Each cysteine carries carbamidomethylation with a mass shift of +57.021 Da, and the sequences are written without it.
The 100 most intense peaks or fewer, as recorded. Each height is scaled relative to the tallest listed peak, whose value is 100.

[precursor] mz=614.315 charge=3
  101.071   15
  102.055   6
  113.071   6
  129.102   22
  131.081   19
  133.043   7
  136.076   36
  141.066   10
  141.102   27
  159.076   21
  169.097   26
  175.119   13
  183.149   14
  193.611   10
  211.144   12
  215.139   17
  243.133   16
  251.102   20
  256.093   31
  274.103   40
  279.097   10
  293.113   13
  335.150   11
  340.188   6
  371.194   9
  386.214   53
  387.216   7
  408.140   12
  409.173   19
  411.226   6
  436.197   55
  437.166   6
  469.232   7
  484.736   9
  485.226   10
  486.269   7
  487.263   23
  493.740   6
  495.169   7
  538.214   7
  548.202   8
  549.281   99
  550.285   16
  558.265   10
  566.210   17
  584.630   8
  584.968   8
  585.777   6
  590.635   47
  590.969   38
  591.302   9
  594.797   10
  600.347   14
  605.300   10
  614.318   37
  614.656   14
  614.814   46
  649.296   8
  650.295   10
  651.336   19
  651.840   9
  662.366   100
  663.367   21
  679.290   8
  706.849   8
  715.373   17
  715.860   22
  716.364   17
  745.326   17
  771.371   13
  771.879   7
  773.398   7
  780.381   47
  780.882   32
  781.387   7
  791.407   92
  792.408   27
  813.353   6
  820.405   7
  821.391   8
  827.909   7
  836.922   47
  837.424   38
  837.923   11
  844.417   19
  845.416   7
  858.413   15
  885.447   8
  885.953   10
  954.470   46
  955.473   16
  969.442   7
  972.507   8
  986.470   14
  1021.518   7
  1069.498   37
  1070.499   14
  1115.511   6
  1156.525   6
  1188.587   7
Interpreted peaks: 175.119 y(1) +R; 386.214 y(4) +PGG; 193.611 y(4)++; 487.263 y(5) +T; 600.347 y(6) +L; 715.373 y(7) +D; 844.417 y(8) +E; 972.507 y(9) +K; 1188.587 y(11) +SE; 594.797 y(11)++; 651.336 y(12)++ +L; 715.860 y(13)++ +E; 780.381 y(14)++ +E; 836.922 y(15)++ +L; 885.447 y(16)++ +P; 590.635 y(16)+++; 169.097 b(2) +AP; 411.226 b(4) +LE; 706.849 y(13)-H2O++; 771.371 y(14)-H2O++; 141.102 a(2); 614.318 parent+++; 340.188 int(PLE); 469.232 int(PLEE); 102.055 imm E; 387.216 y(4) 13C; 590.969 y(16)+++ 13C; 591.302 y(16)+++ 13C2; 614.656 parent+++ 13C; 651.840 y(12)++ 13C; 716.364 y(13)++ 13C; 771.879 y(14)-H2O++ 13C; 780.882 y(14)++ 13C; 781.387 y(14)++ 13C2; 837.424 y(15)++ 13C; 837.923 y(15)++ 13C2; 845.416 y(8) 13C; 885.953 y(16)++ 13C
Sequences that fit:
1) APLEELSEKEDLTPGGR (high, 99%)
Modifications: none
Molecular formula: C78H129N21O30
Calculated monoisotopic mass: 1839.9214 Da
Share of listed intensity explained: 37%
Bonds covered: 13 of 16
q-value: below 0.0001
Precursor neutral mass: 1839.923 Da
Likely interfering peptide: ASDYEILTCR (2+), giving 159.076 b(2); 274.103 b(3); 335.150 y(2); 436.197 y(3); 437.166 b(4); 549.281 y(4); 566.210 b(5); 662.366 y(5); 679.290 b(6); 791.407 y(6); 954.470 y(7); 1069.498 y(8); 1156.525 y(9)

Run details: Digestion: trypsin. MS2 spectra: HCD, acquired on Orbitrap Exploris 480.